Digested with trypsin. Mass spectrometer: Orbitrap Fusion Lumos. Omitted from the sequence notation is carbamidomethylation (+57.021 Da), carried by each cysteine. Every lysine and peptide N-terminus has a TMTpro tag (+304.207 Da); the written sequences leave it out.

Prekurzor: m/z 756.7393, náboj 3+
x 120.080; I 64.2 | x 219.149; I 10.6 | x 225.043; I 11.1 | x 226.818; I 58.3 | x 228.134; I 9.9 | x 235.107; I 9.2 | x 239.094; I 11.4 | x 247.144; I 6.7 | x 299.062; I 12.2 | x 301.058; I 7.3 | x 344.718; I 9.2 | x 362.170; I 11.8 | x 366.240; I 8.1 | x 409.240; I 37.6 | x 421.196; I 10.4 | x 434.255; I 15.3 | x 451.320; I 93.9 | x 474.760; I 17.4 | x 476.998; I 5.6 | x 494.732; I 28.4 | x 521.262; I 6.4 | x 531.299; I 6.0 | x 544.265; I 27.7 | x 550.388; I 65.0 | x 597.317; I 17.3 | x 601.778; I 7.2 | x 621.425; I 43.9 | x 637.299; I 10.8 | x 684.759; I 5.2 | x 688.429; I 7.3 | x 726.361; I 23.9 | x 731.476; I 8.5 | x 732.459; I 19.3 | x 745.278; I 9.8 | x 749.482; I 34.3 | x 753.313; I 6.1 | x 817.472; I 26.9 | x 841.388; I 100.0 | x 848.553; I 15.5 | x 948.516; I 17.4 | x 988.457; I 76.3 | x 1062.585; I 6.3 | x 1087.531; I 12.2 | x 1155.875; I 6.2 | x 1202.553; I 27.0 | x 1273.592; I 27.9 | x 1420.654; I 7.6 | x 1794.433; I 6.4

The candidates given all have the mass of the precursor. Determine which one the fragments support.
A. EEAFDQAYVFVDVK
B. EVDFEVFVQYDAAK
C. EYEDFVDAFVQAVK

It is C, EYEDFVDAFVQAVK. Matched b and y ions stand at 3 for A, 2 for B and 14 for C.

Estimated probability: 0.99
Explained peaks: 120.080 immonium F, 219.149 int FV-CO, 228.134 int VQ, 247.144 int FV, 362.170 int DFV, 434.255 b1, 451.320 y1, 550.388 y2, 597.317 b2, 621.425 y3, 726.361 b3, 731.476 y4-H2O, 732.459 y4-NH3, 749.482 y4, 841.388 b4, 848.553 y5, 988.457 b5, 1087.531 b6, 1202.553 b7, 1273.592 b8, 1420.654 b9